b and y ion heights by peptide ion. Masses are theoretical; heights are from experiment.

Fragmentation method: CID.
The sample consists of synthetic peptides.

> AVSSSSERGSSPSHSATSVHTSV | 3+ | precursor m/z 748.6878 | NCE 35
730.373/999 "y7"
722.327/617 "b15++"
1037.475/589 "y21++"
969.949/558 "b20++"
901.419/383 "b19++"
692.329/347 "y14++"
678.811/288 "b14++"
888.442/185 "y9"
1035.470/173 "b11"
605.297/165 "y12++"
443.225/144 "y4"
993.959/139 "y20++"
863.411/136 "y17++"
648.284/133 "b7"
648.813/133 "y13++"
801.410/127 "y8"
950.443/118 "y19++"
808.369/107 "b17++"
851.885/101 "b18++"
629.325/99 "y6"
948.438/93 "b10"
906.927/92 "y18++"
542.293/86 "y5"
1020.472/82 "b21++"
610.281/82 "b13++"
1219.555/79 "b13"
1025.501/65 "y10"
258.145/61 "b3"
757.845/45 "b16++"
306.166/44 "y3"
513.254/42 "y10++"
345.177/28 "b4"
798.890/27 "y16++"
519.241/25 "b6"
804.385/25 "b8"
1112.533/23 "y11"
861.406/23 "b9"
1087.009/23 "y22++"
1063.989/22 "b22++"
1209.586/20 "y12"
401.209/19 "y8++"
432.209/19 "b5"
1132.523/15 "b12"
431.207/14 "b9++"
518.239/12 "b11++"
315.166/9 "y6++"
271.650/8 "y5++"
1296.618/5 "y13"
222.116/3 "y4++"
1615.731/3 "b17"
1514.683/3 "b16"

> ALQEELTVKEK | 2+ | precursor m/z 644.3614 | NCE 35
975.536/999 "y8"
846.493/658 "y7"
552.301/648 "y9++"
604.366/612 "y5"
717.451/568 "y6"
608.843/453 "y10++"
1103.594/443 "y9"
404.250/330 "y3"
503.319/273 "y4"
1141.610/271 "b10"
276.155/200 "y2"
571.272/186 "b5"
571.309/186 "b10++"
313.187/126 "b3"
442.230/117 "b4"
684.356/113 "b6"
785.404/107 "b7"
884.472/58 "b8"
185.128/28 "b2"
488.271/20 "y8++"
1012.567/19 "b9"
359.229/17 "y6++"
506.787/5 "b9++"
1216.678/2 "y10"

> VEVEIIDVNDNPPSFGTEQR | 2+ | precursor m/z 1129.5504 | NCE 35
1018.495/999 "y9"
1240.606/379 "b11"
1521.743/288 "b14"
1361.608/243 "y12"
590.289/166 "y5"
1575.703/164 "y14"
897.493/159 "b8"
921.442/130 "y8"
737.358/126 "y6"
1247.565/91 "y11"
798.424/86 "b7"
683.397/85 "b6"
1688.787/70 "y15"
570.313/66 "b5"
1668.812/61 "b15"
1460.676/55 "y13"
1015.495/38 "y18++"
1011.536/36 "b9"
1337.658/35 "b12"
824.390/30 "y7"
901.439/27 "y16++"
533.268/23 "y4"
457.229/16 "b4"
432.220/15 "y3"
1434.711/15 "b13"
1801.871/14 "y16"
1826.881/9 "b17"
1955.923/8 "b18"
965.961/8 "y17++"
328.187/7 "b3"
844.897/6 "y15++"
1725.833/6 "b16"
624.286/4 "y11++"
788.355/4 "y14++"
1930.914/3 "y17"
1132.538/2 "y10"
681.308/1 "y12++"

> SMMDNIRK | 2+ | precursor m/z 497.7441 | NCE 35
776.408/999 "y6"
388.708/913 "y6++"
645.368/606 "y5"
530.341/512 "y4"
454.228/331 "y7++"
219.080/264 "b2"
465.147/207 "b4"
848.375/197 "b7"
416.298/93 "y3"
303.214/84 "y2"
265.674/56 "y4++"
350.120/44 "b3"
323.188/38 "y5++"
692.274/33 "b6"
147.113/31 "y1"
424.691/30 "b7++"
579.190/22 "b5"
907.449/7 "y7"